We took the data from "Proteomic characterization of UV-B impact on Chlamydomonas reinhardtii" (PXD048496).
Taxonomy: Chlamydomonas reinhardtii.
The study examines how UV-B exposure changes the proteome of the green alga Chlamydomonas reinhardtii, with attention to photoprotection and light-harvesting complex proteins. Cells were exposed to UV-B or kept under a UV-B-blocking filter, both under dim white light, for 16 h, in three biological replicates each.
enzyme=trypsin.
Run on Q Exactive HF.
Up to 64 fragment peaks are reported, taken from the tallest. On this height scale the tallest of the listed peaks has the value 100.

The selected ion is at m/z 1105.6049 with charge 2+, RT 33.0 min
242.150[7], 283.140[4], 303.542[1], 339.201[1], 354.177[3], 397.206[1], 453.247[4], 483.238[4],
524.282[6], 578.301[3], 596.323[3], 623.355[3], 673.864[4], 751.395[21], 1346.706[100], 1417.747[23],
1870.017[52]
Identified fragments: 397.206 (y3 +SYK), 751.395 (y7), 1417.747 (y13), 242.150 (b3 +AAV), 623.355 (b7), 1346.706 (b14), 673.864 (b14 2+), 283.140 (internal PGQ), 339.201 (internal AVAP), 354.177 (internal PGQA), 453.247 (internal PGQAV), 483.238 (internal PPC(cam)K), 524.282 (internal PGQAVA), 596.323 (internal PPC(cam)KI)
Likeliest peptide: AAVVPGQAVAPPC(cam)KIPASVSYK
Estimated confidence: strong, 90%
Other possibilities: n/a
Modifications: carbamidomethylation on C13
Share of listed intensity explained: 77%
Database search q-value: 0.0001
Taxon: Chlamydomonas reinhardtii
Precursor neutral mass: 2209.195 Da